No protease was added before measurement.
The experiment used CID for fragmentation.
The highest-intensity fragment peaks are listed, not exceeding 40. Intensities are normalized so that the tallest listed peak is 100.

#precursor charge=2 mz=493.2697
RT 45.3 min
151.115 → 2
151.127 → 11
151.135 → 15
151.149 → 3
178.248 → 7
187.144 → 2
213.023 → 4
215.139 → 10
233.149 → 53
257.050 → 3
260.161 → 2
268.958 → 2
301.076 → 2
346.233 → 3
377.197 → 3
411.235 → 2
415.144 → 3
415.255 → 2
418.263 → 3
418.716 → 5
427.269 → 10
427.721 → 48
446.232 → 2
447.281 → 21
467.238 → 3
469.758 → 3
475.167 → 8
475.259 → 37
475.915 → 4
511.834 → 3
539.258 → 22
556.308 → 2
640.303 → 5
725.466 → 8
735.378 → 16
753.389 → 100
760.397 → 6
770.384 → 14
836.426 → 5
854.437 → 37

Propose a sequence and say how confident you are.
NPQAQTITL - 98%

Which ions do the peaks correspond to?
215.139 y2-18, 233.149 y2, 346.233 y3, 447.281 y4, 539.258 b5, 640.303 b6, 735.378 b7-18, 753.389 b7, 836.426 b8-18, 854.437 b8